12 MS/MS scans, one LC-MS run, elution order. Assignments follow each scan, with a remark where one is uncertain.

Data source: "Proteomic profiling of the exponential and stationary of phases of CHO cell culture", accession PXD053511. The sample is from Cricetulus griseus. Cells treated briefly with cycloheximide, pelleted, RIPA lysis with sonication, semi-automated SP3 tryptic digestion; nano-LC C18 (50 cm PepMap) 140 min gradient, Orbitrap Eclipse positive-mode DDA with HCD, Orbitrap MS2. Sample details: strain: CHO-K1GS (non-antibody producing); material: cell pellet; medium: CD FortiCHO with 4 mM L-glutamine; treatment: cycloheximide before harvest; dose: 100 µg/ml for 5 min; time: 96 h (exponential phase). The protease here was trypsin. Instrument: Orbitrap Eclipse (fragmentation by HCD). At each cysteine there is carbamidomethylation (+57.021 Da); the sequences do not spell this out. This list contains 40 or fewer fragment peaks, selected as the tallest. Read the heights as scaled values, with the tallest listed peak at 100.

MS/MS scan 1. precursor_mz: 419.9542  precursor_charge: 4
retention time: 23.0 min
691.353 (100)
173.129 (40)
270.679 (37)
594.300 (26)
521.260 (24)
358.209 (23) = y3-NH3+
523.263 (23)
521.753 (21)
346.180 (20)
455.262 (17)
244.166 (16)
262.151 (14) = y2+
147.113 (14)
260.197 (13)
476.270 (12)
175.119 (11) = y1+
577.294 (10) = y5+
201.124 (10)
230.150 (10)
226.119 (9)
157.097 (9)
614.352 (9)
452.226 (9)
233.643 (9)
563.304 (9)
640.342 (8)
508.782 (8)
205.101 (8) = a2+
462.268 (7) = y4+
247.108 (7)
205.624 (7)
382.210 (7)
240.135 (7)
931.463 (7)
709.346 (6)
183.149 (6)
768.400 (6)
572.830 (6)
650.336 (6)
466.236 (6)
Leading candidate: TMDGKETHTVDSLSR (0.90)
Formula: C67H113N21O27S | Matched intensity: 12% | Bonds covered: 4 of 14 | Order not fixed by the main ion series: T1-V10, S12-L13
Probable co-eluting peptide: TKQPIPAAYNR (3+), giving b2+ 230.150, y3+ 452.226, b4+ 455.262, y4+ 523.263, y5+ 594.300, y6+ 691.353

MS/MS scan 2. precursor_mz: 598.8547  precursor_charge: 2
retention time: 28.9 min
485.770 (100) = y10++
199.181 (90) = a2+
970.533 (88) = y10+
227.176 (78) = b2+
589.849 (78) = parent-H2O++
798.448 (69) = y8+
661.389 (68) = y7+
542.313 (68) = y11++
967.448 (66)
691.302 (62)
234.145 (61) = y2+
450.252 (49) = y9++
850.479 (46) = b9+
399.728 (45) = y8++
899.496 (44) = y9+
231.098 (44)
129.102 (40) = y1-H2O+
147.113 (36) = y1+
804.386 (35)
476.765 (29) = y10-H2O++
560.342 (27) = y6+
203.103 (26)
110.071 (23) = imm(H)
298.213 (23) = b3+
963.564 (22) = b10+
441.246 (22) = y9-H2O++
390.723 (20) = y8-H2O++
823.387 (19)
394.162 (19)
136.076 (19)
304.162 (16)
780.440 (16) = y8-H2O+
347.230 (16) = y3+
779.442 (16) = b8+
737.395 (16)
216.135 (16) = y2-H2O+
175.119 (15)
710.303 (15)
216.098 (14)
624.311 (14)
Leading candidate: LLATHTAAALSK (0.99)
Formula: C53H93N15O16 | Matched intensity: 76% | Bonds covered: 10 of 11 | Order not fixed by the main ion series: none
Probable co-eluting peptide: TEYLSNADER (2+), giving y1+ 175.119, b2+ 231.098, y2+ 304.162, b3+ 394.162, y6+ 691.302, y7+ 804.386, y8+ 967.448

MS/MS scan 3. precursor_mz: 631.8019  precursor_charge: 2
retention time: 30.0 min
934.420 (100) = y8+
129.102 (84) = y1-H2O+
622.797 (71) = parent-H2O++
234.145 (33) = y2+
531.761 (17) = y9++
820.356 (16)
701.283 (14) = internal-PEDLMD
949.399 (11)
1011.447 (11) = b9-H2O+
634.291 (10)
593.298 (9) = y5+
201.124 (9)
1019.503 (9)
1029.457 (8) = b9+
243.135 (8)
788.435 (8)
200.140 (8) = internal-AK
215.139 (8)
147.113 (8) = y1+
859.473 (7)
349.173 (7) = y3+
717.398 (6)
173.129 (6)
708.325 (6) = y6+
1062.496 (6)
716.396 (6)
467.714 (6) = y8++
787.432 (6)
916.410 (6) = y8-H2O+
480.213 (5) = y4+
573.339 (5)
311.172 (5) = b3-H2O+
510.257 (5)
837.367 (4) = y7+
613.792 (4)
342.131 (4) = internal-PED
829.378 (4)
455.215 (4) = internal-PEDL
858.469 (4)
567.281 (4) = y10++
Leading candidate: EAKPEDLMDSK (0.95)
Formula: C52H87N13O21S | Matched intensity: 75% | Bonds covered: 10 of 10 | Order not fixed by the main ion series: none

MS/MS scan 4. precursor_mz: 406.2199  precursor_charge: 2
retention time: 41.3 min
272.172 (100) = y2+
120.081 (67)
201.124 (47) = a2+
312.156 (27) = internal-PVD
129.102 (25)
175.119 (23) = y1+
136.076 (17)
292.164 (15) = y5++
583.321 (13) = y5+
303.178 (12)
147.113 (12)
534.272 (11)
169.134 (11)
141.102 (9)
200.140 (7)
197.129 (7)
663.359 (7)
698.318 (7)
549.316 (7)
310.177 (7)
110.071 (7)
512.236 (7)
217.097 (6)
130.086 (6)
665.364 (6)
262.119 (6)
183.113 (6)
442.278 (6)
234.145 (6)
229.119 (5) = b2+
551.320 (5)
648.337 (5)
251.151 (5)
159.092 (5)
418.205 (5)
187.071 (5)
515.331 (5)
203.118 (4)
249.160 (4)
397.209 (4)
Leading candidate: DLPVDPR (0.80); something unlisted (0.20)

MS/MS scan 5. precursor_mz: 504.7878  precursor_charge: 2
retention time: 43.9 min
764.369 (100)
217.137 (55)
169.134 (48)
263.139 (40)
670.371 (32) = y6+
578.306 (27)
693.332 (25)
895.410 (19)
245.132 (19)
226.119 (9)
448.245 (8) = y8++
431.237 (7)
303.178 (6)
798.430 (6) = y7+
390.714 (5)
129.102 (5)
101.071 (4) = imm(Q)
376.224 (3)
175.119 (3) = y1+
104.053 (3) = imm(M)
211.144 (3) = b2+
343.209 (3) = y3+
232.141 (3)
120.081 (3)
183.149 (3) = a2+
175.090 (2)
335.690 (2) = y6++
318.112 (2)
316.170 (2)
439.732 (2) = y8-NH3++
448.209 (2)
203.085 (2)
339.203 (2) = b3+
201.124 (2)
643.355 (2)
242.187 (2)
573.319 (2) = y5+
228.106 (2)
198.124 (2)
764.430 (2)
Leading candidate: LPQPMVAPR (0.90)
Formula: C45H77N13O11S | Matched intensity: 15% | Bonds covered: 6 of 8 | Order not fixed by the main ion series: M5-V6, A7-P8
Probable co-eluting peptide: LMADFQAGR (2+), giving y2+ 232.141, b2+ 245.132, y3+ 303.178, b3+ 316.170, y4+ 431.237, y5+ 578.306, y6+ 693.332, y7+ 764.369, y8+ 895.410

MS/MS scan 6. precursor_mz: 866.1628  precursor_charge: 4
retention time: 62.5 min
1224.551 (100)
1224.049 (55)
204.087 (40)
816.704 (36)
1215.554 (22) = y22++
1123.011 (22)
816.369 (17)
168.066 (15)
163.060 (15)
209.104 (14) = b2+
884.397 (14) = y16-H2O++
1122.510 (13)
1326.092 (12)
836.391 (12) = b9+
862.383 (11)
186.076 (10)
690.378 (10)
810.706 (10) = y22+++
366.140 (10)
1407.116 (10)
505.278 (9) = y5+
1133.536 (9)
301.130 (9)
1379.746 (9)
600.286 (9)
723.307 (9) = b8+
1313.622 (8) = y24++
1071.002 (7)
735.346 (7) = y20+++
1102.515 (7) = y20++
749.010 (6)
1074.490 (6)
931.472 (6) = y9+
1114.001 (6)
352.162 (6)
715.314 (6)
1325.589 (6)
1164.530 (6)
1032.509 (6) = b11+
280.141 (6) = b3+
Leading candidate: AHASSPGDIPVPEPHIAQPSHMNCPMPTPGFGK (0.90)
Formula: C151H229N43O45S3 | Matched intensity: 22% | Bonds covered: 8 of 32 | Order not fixed by the main ion series: A1-H2, S4-D8, P10-V11, P12-E13, P14-C24, P25-T28, P29-K33

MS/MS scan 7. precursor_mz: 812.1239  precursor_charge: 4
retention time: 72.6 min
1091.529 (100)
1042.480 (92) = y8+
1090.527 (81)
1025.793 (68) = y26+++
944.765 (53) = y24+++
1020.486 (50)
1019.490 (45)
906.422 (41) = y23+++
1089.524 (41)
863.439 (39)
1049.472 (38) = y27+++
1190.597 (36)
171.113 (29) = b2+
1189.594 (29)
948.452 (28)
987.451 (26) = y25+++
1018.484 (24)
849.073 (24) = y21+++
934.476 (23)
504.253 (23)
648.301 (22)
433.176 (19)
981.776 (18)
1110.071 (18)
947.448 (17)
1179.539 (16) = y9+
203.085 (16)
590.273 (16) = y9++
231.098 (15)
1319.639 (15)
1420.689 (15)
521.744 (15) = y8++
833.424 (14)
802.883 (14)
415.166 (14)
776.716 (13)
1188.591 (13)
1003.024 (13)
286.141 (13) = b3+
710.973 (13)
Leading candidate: VADQDGDSMATREELTAYLHPEEFPHMR (0.90)
Formula: C138H209N39O48S2 | Matched intensity: 36% | Bonds covered: 8 of 27 | Order not fixed by the main ion series: G6-D7, S8-L19, P21-R28
Probable co-eluting peptide: MATEVAADALGEEWK (2+), giving b2+ 203.085, b4+ 433.176, y5+ 648.301, y8+ 947.448, y9+ 1018.484, y10+ 1089.524, y11+ 1188.591

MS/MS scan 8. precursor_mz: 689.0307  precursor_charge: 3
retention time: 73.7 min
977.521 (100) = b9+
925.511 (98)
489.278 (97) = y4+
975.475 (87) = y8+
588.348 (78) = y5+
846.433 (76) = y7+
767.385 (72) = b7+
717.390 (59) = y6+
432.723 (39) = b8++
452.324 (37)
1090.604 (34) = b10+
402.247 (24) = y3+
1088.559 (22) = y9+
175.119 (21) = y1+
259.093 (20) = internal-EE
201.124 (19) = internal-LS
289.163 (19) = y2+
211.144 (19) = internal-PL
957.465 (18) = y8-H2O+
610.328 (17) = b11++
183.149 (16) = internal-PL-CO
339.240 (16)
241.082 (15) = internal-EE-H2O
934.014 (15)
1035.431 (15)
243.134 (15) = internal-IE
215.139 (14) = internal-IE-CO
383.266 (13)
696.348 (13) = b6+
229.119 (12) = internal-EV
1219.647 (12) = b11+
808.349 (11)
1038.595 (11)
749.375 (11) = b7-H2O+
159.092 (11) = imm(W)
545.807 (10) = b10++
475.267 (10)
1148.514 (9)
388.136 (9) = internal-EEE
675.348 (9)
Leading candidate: WLSHTAAPLIEEEVSLNR (0.99)
Formula: C92H145N25O29 | Matched intensity: 80% | Bonds covered: 12 of 17 | Order not fixed by the main ion series: W1-A6

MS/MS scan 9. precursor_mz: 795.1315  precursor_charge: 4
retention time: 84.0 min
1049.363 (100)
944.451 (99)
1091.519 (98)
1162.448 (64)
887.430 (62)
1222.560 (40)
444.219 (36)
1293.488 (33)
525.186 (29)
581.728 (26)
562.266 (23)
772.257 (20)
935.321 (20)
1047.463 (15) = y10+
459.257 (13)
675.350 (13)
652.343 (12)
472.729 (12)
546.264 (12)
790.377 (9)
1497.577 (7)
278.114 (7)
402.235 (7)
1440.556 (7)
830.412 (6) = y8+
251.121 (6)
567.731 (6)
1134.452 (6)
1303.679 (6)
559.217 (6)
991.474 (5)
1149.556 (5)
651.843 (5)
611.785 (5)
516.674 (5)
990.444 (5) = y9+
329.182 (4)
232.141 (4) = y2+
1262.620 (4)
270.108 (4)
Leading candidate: VASGNDHLVMLTTEGDLYTLGCGDQGQLGR (0.60); something unlisted (0.40)

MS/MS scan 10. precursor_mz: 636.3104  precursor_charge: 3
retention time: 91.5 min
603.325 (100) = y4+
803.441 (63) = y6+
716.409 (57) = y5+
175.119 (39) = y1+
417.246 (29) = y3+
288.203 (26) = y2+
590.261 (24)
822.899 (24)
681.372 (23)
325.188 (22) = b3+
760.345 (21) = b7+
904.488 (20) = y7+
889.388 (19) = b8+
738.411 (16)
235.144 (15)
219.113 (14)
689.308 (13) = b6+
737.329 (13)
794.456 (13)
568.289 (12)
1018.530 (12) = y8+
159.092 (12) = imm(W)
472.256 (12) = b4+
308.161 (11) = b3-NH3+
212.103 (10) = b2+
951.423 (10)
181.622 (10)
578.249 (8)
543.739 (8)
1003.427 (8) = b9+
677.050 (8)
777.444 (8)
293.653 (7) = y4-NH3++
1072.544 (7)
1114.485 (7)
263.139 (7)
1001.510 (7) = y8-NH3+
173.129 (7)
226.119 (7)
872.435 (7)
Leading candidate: NPLFCGAENTSLWELR (0.99)
Formula: C84H127N23O26S | Matched intensity: 66% | Bonds covered: 13 of 15 | Order not fixed by the main ion series: N1-P2, C5-G6
Probable co-eluting peptide: HGYPLILYDVFPDACK (3+), giving b5+ 568.289, y5+ 590.261, b6+ 681.372, y6+ 737.329, b7+ 794.456, y8+ 951.423, b9+ 1072.544, y9+ 1114.485

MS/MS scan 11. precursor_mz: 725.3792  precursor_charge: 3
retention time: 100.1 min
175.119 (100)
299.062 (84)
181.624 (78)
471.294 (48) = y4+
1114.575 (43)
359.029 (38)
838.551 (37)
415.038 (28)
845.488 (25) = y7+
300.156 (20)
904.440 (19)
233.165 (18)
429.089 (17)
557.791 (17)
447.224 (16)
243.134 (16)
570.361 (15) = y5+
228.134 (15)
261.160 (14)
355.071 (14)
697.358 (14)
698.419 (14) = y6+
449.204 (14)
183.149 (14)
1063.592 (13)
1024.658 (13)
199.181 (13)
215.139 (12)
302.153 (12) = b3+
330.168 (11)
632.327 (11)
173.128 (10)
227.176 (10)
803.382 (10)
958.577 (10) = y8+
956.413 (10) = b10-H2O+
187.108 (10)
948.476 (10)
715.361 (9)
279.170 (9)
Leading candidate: VMALGNEDGSIEIFQVPNLK (0.90)
Formula: C96H156N24O31S | Matched intensity: 15% | Bonds covered: 6 of 19 | Order not fixed by the main ion series: V1-A3, L4-E12, P17-K20

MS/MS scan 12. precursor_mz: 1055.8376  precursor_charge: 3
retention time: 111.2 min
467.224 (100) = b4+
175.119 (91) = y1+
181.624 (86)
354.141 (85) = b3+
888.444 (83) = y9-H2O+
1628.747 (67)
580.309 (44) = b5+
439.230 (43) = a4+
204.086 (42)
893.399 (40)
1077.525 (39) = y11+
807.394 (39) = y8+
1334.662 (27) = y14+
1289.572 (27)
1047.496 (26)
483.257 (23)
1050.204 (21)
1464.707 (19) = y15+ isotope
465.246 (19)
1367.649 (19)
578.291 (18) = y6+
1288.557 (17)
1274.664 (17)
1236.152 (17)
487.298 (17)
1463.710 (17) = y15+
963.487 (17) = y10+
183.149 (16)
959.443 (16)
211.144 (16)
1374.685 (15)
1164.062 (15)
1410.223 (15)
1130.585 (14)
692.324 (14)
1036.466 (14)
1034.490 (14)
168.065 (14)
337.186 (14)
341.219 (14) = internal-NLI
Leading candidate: (-17.03)-QQNLILSYAEDETDVEGTVNGVTQTSTGGR (0.90)
Formula: C131H209N37O54 | Matched intensity: 51% | Bonds covered: 10 of 29 | Order not fixed by the main ion series: Q1-N3, L6-V15, G17-V19, G21-V22, T23-Q24, T25-G29